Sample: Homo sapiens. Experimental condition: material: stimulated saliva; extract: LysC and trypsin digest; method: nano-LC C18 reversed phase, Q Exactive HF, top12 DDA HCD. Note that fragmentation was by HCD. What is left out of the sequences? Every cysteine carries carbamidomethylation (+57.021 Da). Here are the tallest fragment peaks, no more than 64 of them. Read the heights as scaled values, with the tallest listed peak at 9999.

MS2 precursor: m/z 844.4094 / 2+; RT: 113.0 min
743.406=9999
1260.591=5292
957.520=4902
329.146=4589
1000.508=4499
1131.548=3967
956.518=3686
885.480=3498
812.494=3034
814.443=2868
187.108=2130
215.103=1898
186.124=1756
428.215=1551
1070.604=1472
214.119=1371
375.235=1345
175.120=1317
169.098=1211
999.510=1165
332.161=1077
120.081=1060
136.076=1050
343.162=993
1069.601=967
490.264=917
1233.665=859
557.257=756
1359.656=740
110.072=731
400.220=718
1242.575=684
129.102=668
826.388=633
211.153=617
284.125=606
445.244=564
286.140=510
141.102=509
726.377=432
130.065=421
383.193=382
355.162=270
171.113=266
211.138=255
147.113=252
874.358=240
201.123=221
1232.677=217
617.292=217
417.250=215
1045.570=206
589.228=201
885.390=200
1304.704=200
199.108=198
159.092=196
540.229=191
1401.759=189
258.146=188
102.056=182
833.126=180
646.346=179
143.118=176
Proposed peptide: DVNVEMDAAPGVDLSR
ID confidence: 0.90
Modifications: none
Error: +9.4 ppm
Share of listed intensity explained: 66%
Bonds covered: 12 of 15
Measured neutral mass: 1686.804 Da
Residues whose order the peaks leave open: D1-V2, G11-V12, L14-S15
Matched peaks: 102.056 -> Imm-E, 141.102 -> internal AP-CO, 169.098 -> internal AP, 175.120 -> y1, 186.124 -> internal VN-CO, 187.108 -> a2, 201.123 -> internal LS, 214.119 -> internal VN, 215.103 -> b2, 329.146 -> b3, 343.162 -> internal NVE, 355.162 -> internal DAAP, 375.235 -> y3, 400.220 -> a4, 428.215 -> b4, 490.264 -> y4, 540.229 -> b5-NH3, 557.257 -> b5, 646.346 -> y6, 726.377 -> y7-NH3, 743.406 -> y7, 814.443 -> y8, 874.358 -> b8, 885.480 -> y9, 1000.508 -> y10, 1131.548 -> y11, 1242.575 -> y12-H2O, 1260.591 -> y12, 1359.656 -> y13